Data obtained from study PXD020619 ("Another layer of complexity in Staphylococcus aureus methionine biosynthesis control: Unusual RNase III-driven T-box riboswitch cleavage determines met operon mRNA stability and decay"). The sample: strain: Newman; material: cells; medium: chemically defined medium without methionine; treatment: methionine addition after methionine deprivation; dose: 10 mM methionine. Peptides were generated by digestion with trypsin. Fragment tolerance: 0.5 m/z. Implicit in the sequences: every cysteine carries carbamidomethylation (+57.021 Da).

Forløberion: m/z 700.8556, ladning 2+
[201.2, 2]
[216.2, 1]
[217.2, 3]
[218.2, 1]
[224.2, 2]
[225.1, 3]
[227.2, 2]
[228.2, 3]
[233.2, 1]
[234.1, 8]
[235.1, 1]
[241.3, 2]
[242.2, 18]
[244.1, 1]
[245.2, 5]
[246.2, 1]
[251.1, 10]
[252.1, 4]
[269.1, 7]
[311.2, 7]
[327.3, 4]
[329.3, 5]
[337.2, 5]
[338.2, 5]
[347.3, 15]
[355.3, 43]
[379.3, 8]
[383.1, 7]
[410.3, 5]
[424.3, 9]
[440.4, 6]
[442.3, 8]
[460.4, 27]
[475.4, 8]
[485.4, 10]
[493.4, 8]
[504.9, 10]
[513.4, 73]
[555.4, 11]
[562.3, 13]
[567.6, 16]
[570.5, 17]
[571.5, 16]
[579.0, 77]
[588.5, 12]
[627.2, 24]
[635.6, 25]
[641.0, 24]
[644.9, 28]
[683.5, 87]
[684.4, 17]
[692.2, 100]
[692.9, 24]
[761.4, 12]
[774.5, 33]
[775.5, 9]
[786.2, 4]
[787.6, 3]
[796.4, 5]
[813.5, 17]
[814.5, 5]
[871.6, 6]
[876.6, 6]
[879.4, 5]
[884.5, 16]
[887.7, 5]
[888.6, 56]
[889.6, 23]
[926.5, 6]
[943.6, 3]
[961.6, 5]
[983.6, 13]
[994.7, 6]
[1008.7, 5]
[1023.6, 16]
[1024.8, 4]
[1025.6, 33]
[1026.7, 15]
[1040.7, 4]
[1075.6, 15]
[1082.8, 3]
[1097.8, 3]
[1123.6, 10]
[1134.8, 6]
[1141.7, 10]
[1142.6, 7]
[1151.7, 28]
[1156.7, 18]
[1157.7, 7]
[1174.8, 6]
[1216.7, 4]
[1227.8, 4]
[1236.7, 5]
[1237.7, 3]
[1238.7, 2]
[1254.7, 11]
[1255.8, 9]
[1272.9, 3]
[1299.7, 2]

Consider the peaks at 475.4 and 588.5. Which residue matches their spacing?
The gap amounts to 113.1; the matching residue is leucine or isoleucine (L/I) at residue mass 113.1.

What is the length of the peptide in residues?
Its length is 12 residues.

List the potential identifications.
1) MLMHNGEINTIK	99%

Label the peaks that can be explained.
y4 = 475.4; y5 = 588.5; y7 = 774.5; y8 = 888.6; y9 = 1025.6; y10 = 1156.7; y10++ = 579.0; y11++ = 635.6; b2 = 245.2; b6 = 684.4; b7 = 813.5; b8 = 926.5; b9 = 1040.7; b10 = 1141.7; b11 = 1254.7; y5-H2O = 570.5; y8-NH3 = 871.6; y9-NH3 = 1008.7; b2-H2O = 227.2; b7-NH3 = 796.4; b10-H2O = 1123.6; b11-H2O = 1236.7; a2 = 217.2; a4 = 485.4; b4 or y9++ = 513.4; prec-H2O++ = 692.2; y7 M+1 = 775.5; b7 M+1 = 814.5; y8 M+1 = 889.6; y9 M+1 = 1026.7; b10 M+1 = 1142.6; y10 M+1 = 1157.7; b11 M+1 = 1255.8

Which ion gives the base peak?
At m/z 692.2: prec-H2O++, corresponding to the whole peptide after loss of water.

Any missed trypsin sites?
Missed cleavages: none.

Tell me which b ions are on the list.
b2, b6, b7, b8, b9, b10 and b11.